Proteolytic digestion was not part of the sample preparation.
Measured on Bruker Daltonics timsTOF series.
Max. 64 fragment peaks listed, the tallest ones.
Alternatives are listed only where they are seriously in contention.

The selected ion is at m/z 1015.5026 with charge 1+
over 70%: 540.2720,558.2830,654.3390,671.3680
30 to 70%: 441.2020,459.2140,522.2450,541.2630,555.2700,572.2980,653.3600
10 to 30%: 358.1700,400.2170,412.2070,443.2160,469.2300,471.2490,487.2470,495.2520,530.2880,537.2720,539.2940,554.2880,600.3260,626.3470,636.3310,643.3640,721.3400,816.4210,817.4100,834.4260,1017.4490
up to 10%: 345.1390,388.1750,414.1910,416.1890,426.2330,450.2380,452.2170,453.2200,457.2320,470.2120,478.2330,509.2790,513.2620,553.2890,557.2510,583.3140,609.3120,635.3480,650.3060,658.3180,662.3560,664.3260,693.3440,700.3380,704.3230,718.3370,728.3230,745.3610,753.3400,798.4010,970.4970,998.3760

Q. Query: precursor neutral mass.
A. Multiplying (m/z − 1.00728) by 1 gives a neutral mass of 1014.495 Da.

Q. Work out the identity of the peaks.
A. y(2) +YY 345.1390, b(5) 487.2470, b(6) +A 558.2830, b(7) +I 671.3680, b(8) +Y 834.4260, b(5)-H2O 469.2300, b(6)-H2O 540.2720, b(6)-NH3 541.2630, b(7)-H2O 653.3600, b(7)-NH3 654.3390, b(8)-H2O 816.4210, b(8)-NH3 817.4100, a(6) 530.2880, a(7) 643.3640, internal ANTA 358.1700, internal TANT 388.1750, internal NTAI 400.2170

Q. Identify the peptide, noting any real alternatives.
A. VTANTAIYY - almost certain

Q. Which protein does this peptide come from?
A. DNA-directed RNA polymerase II subunit RPB1 (POLR2A, P24928), residues 1169 to 1177.